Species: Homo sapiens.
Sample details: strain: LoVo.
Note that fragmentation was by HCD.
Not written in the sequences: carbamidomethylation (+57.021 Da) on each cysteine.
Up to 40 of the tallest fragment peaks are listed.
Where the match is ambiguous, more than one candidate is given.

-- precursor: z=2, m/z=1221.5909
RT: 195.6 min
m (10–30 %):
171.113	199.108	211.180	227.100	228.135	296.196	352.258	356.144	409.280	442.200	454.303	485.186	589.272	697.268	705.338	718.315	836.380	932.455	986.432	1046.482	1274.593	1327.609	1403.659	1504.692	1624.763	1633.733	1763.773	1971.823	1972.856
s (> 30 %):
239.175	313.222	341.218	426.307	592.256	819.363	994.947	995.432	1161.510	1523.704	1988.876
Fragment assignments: 442.20 y4+; 589.27 y5+; 718.32 y6+; 819.36 y7+; 932.46 y8+; 1046.48 y9+; 1161.51 y10+; 1274.59 y11+; 1403.66 y12+; 1504.69 y13+; 1633.73 y14+; 1988.88 y17+; 994.95 y17++; 171.11 b2+; 341.22 b4+; 454.30 b5+; 1971.82 y17-NH3+; 986.43 y17-NH3++; 313.22 a4+; 426.31 a5+; 228.14 NL internal; 356.14 PEE internal; 485.19 PEEE internal
Potential peptides:
1) GLLGLPEEETELDNLTEFNTAH [near certain]
Modifications: none; Mass error: +3.0 ppm; Intensity explained: 65%; From protein: Nuclear inhibitor of protein phosphatase 1 (PPP1R8, Q12972); Position in protein: 152-173; Order not fixed by the main ion series: G1-L2, L3-G4, P6-E8, N19-H22